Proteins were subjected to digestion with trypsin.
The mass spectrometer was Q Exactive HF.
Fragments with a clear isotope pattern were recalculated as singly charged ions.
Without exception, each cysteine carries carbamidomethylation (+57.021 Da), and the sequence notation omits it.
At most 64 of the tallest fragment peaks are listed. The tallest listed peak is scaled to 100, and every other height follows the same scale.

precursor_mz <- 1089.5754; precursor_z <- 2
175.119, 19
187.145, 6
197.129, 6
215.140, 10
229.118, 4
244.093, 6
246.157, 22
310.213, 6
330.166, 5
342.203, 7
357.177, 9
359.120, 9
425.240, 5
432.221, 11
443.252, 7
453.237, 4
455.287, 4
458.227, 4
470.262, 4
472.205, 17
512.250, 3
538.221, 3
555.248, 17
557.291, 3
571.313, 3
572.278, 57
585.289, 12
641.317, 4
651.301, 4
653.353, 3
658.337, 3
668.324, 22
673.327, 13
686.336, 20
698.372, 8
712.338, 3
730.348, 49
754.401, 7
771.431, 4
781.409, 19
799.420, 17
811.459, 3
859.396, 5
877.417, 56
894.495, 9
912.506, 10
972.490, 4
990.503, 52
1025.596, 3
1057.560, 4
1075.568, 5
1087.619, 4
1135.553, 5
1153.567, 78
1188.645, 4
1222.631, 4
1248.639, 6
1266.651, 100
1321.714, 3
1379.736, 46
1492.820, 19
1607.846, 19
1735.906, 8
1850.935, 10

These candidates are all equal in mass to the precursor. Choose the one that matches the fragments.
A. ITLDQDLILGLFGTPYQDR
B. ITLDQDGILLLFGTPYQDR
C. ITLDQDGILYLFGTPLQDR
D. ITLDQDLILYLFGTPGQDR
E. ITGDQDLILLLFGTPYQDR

Answer: D
The number of matched b and y ions is 15 for A, 9 for B, 9 for C, 21 for D and 2 for E.

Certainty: very high, 99%
Peak annotations: 1266.651 y11; 1153.567 y10; 572.278 y5; 877.417 y8; 990.503 y9; 730.348 y7; 1379.736 y12; 668.324 b6-H2O; 686.336 b6; 175.119 y1; 1607.846 y14; 1492.820 y13; 781.409 b7-H2O; 799.420 b7; 472.205 internal-LDQD; 673.327 y6; 1850.935 y16; 215.140 b2; 912.506 b8; 359.120 internal-DQD; 894.495 b8-H2O; 357.177 internal-LDQ; 1735.906 y15; 443.252 b4; 342.203 internal-DLI; 310.213 b3-H2O; 244.093 internal-DQ; 1248.639 y11-H2O; 187.145 a2; 197.129 b2-H2O; 1135.553 y10-H2O; 425.240 b4-H2O; 330.166 internal-TLD; 458.227 internal-TLDQ; 771.431 a7; 470.262 internal-QDLI; 1188.645 b10; 229.118 internal-LD; 972.490 y9-H2O; 455.287 internal-DLIL; 1025.596 b9; 712.338 y7-H2O; 571.313 b5